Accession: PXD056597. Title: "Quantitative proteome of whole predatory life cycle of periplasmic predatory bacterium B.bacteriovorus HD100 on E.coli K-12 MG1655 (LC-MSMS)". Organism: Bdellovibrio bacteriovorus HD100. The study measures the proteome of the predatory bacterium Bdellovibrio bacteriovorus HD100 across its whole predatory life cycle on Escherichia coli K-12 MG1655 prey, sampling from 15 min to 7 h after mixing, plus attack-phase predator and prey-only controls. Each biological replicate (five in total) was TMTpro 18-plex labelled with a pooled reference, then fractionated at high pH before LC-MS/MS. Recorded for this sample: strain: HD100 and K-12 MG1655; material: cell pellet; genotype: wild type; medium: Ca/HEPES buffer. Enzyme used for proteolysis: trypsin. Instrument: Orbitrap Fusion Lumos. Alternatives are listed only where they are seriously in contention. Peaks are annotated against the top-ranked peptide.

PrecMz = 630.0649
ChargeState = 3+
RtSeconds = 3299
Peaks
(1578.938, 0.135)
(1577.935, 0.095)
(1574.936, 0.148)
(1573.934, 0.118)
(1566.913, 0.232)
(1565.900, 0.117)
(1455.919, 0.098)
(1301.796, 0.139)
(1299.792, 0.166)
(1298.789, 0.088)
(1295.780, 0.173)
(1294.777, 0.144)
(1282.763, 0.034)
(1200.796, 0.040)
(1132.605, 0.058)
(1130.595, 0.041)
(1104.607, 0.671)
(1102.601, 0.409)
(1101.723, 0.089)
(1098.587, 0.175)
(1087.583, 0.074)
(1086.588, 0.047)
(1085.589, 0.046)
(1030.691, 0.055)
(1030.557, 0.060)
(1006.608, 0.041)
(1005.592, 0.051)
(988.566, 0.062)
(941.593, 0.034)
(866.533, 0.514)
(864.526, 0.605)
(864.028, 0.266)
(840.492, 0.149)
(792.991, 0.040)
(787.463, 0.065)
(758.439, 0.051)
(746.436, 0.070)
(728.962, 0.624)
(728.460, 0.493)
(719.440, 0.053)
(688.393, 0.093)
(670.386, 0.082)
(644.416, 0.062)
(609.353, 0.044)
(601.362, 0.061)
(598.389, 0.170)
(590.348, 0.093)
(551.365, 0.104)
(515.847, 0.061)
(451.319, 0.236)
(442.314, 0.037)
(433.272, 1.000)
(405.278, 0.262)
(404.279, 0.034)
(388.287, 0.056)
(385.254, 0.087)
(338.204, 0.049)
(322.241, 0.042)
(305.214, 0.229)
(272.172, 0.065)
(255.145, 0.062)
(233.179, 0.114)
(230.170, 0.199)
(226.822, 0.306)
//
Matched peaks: [(305.214, "tag ion"), (405.278, "a1"), (433.272, "b1"), (442.314, "y2++"), (451.319, "y1"), (515.847, "y3++"), (551.365, "y4++"), (601.362, "b3"), (644.416, "y6++"), (670.386, "b4-H2O"), (688.393, "b4"), (719.440, "b8++"), (728.460, "y8++"), (728.962, "y8++ M+1"), (787.463, "b5"), (840.492, "b6-H2O"), (1030.691, "y3"), (1101.723, "y4"), (1200.796, "y5"), (1455.919, "y8")]
ID: [TMTpro]-QPASVAFK[TMTpro]K[TMTpro]
Match confidence: near certain
Molecular formula: C69[13C]21H149N15[15N]6O21 | Calculated mass: 1887.1764 Da | Bond coverage: 7 of 8 | Species: Bdellovibrio bacteriovorus | Neutral mass: 1887.173 Da